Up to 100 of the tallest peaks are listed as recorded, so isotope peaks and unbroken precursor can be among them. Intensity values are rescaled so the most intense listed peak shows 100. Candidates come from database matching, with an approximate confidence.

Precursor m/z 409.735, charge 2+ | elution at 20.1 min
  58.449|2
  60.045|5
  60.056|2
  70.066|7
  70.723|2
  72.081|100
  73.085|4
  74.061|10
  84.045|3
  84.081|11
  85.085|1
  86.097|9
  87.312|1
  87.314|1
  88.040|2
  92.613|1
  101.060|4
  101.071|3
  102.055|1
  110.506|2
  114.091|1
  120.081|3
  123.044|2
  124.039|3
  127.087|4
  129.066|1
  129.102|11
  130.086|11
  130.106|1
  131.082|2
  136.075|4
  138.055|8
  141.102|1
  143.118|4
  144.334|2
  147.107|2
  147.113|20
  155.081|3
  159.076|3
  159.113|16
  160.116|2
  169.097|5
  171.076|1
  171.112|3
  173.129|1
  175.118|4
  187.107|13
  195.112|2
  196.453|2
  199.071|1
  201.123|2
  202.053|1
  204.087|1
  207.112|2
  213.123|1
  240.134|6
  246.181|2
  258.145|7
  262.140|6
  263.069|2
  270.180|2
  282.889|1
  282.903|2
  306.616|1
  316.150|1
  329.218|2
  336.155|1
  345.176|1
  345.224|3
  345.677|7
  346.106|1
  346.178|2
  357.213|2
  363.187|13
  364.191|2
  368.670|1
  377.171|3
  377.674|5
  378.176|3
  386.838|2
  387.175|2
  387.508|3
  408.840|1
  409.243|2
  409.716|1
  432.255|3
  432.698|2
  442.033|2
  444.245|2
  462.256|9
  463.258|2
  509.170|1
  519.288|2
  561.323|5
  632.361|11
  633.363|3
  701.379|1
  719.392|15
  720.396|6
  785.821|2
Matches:
  VTGVVTDK, 99%
Modified residues: none
Chemical formula: C35H63N9O13
Calculated monoisotopic mass: 817.4545 Da
Matched intensity: 56%
Bonds covered: 7 of 7
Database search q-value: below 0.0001
Protein match: Oxysterol-binding protein (OSBP, A0A671YCF2)
Taxon: Sparus aurata
Interpreted peaks: y1 at 147.113, y2 at 262.140, y3 at 363.187, y4 at 462.256, y5 at 561.323, y7 at 719.392, b2 at 201.123, b3 at 258.145, b4 at 357.213, y1-H2O at 129.102, y1-NH3 at 130.086, y3-H2O at 345.176, y4-H2O at 444.245, y7-H2O at 701.379, b3-H2O at 240.134, a2 at 173.129, a4 at 329.218, int. TG-CO at 131.082, int. TG at 159.076, int. VTD at 316.150, imm V at 72.081, imm T at 74.061, imm K-NH3 at 84.081, imm D at 88.040, imm V iso1 at 73.085, imm K-NH3 iso1 at 85.085, y1-H2O iso1 at 130.106, y3 iso1 at 364.191, y4 iso1 at 463.258, y7 iso1 at 720.396

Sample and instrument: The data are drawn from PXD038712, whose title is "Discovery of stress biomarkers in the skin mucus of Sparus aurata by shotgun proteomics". Sample: Sparus aurata. The sample: material: skin mucus; treatment: hypoxia. Peptides were generated by digestion with trypsin. Run on Q Exactive.